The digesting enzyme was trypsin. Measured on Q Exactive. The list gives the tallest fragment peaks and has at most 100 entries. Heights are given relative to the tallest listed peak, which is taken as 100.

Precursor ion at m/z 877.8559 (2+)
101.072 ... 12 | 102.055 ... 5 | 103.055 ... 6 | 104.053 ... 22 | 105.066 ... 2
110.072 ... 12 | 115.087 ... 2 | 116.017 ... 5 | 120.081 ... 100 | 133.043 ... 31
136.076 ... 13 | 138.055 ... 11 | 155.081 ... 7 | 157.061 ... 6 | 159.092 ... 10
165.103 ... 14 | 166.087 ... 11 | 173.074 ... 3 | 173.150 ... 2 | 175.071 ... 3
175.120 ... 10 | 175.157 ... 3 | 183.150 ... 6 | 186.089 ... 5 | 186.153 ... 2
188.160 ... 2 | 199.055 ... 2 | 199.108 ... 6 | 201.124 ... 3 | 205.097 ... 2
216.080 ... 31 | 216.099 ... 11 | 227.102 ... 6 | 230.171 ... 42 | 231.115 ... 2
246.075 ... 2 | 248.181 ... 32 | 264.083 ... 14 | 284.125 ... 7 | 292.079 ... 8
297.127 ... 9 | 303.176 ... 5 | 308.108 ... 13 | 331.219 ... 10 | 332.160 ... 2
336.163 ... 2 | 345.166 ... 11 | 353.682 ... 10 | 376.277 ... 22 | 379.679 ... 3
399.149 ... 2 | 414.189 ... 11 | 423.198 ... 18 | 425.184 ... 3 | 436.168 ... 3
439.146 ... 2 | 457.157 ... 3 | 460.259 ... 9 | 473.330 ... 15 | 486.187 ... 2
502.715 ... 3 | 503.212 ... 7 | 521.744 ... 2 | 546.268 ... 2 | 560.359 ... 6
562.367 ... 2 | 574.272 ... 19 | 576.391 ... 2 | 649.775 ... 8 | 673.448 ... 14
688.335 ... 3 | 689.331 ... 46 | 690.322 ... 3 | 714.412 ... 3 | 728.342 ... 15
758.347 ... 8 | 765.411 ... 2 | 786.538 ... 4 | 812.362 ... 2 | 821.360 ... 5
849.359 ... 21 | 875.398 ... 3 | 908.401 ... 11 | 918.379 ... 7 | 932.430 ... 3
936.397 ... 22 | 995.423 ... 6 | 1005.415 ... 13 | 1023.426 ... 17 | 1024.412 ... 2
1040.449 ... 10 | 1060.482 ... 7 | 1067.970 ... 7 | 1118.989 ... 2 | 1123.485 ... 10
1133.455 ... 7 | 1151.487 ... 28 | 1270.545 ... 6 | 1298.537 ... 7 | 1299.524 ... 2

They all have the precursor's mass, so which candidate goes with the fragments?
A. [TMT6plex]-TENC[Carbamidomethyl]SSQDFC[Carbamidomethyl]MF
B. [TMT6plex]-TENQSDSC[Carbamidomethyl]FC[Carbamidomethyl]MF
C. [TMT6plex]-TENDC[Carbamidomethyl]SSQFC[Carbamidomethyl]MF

Final answer: C, [TMT6plex]-TENDC[Carbamidomethyl]SSQFC[Carbamidomethyl]MF. Looking at matched b and y ions, we get 9 for A, 7 for B and 11 for C.

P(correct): 99%
What each peak is:
120.081	imm F
689.331	b4
230.171	tag ion
133.043	imm C(cam)
1151.487	b8
104.053	imm M
936.397	b6
849.359	b5
1023.426	b7
1005.415	b7-H2O
101.072	imm Q
166.087	y1
908.401	a6
1123.485	a8
331.219	b1
297.127	y2
460.259	b2
918.379	b6-H2O
1298.537	b9
102.055	imm E
457.157	y3
436.168	int(QFC[Carbamidomethyl])
439.146	y3-H2O